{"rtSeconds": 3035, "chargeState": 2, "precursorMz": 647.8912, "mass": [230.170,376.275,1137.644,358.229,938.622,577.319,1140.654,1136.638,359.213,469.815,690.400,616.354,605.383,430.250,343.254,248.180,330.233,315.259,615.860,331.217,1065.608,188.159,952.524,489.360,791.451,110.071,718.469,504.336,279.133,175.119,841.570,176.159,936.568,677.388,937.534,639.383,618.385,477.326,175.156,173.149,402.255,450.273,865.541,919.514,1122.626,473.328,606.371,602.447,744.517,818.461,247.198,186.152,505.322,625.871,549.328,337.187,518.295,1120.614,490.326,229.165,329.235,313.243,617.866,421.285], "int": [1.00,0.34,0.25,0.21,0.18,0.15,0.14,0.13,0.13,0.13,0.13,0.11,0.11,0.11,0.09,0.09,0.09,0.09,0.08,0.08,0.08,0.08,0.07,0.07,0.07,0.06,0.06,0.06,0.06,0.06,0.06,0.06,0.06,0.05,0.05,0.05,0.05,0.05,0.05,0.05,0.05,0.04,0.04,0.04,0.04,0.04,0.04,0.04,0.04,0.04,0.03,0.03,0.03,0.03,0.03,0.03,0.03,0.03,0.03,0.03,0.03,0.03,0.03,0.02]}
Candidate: (+229.16)-EAFLTQK(+229.16)
Match confidence: strong
Mods: a TMT 6/10/11-plex tag on the N-terminus and a TMT 6/10/11-plex tag on K7 | Formula: C54[13C]8H101N11[15N]2O16 | Calculated monoisotopic mass: 1293.7698 Da | Intensity explained: 44% | Bonds covered: 6 of 6 | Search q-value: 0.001 | Observed mass: 1293.768 Da | Residues whose order the peaks leave open: none
Peak labels:
whole tag	230.170
a1	331.217
b1	359.213
y1	376.275
a2	402.255
b2	430.250
y2	504.336
a3	549.328
b3	577.319
y3	605.383
p-17^2	639.383
b4	690.400
y4	718.469
b5	791.451
y5	865.541
b6	919.514
y6	936.568

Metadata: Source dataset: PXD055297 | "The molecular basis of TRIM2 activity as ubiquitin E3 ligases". The study covers Homo sapiens and Mus musculus. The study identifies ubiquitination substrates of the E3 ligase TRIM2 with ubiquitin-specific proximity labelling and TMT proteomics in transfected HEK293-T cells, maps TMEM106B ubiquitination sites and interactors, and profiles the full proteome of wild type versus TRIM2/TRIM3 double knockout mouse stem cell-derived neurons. Recorded for this sample: method: TMT isobaric labelling, high pH reversed-phase fractionation, nanoLC-MS/MS DDA; fraction: fraction 3. Proteolytic enzyme: trypsin. Dissociation method: HCD.